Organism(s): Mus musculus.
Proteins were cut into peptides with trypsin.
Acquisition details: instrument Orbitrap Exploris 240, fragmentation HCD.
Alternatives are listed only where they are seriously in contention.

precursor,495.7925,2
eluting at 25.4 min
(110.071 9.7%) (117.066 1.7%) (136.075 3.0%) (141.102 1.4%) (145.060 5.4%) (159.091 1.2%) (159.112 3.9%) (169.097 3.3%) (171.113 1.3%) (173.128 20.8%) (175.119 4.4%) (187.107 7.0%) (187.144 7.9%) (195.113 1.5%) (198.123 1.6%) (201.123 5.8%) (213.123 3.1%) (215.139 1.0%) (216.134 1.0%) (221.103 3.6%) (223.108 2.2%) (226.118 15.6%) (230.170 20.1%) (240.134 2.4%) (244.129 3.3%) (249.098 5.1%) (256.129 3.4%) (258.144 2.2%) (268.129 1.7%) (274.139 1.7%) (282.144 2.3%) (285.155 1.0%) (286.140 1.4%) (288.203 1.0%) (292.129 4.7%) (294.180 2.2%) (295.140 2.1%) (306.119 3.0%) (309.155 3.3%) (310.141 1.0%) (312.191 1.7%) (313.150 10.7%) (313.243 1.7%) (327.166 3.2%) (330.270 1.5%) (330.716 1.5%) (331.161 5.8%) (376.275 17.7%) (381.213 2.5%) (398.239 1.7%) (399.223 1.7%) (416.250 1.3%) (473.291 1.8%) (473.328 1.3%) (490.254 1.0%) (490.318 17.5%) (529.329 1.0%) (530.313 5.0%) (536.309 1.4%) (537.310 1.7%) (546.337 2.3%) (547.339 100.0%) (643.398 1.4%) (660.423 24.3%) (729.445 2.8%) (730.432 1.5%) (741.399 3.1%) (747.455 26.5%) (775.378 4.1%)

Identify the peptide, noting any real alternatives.
GSVSLGNK[+229.1629] (99%)

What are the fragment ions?
y1 (376.28), y2 (490.32), y3 (547.34), y4 (660.42), y4++ (330.72), y5 (747.46), b2 (145.06), b3 (244.13), b4 (331.16), y2-NH3 (473.29), y3-H2O (529.33), y3-NH3 (530.31), y4-NH3 (643.40), y5-H2O (729.45), y5-NH3 (730.43), b3-H2O (226.12), b4-H2O (313.15), a2 (117.07), a3 (216.13), int SV-CO (159.11), int SV-H2O (169.10), int LG (171.11), int SL-CO (173.13), int SV (187.11), int SL (201.12), int SLG-H2O (240.13), int SVS-H2O (256.13), int SLG (258.14), int SVS (274.14), int LGN (285.16), cleaved tag (230.17)

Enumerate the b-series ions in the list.
b2, b3 and b4.

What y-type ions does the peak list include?
y1, y2, y3, y4 and y5.

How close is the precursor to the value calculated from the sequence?
Error in ppm: -0.4 (calculated m/z 495.7927).